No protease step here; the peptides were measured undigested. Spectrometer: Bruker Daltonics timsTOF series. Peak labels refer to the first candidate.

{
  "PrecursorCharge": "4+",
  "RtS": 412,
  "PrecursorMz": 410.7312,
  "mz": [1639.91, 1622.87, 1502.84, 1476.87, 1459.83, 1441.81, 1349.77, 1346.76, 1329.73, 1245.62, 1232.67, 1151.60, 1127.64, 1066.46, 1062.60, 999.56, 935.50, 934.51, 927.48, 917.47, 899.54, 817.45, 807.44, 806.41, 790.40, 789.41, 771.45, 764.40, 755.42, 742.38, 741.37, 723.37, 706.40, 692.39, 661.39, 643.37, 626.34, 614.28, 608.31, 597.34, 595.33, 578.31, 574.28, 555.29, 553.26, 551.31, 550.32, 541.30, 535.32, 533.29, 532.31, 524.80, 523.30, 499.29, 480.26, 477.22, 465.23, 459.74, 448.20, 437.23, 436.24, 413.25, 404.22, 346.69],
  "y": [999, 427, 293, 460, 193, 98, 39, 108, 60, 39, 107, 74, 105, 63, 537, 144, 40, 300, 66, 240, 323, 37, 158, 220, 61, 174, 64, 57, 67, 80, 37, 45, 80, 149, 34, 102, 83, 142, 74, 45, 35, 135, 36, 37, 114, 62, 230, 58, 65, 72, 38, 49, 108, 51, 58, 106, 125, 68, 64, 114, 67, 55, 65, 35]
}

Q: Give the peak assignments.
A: 413.25 -> internal NGIK, 437.23 -> a(4), 448.20 -> b(4)-17, 465.23 -> b(4), 523.30 -> y(8)-17^2, 535.32 -> b(9)-18^2, 550.32 -> a(5), 553.26 -> y(4), 578.31 -> b(5), 643.37 -> b(11)-17^2, 706.40 -> b(6), 806.41 -> y(6), 917.47 -> y(7)-17, 934.51 -> y(7), 935.50 -> y(7) M+1, 1062.60 -> y(8), 1329.73 -> y(11)-17, 1346.76 -> y(11), 1441.81 -> b(12)-17, 1502.84 -> y(12), 1639.91 -> p

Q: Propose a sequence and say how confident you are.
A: HRNGIKKPRSQRY [99%]

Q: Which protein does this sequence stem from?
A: Large ribosomal subunit protein eL29 (RPL29, P47914), residues 17 to 29.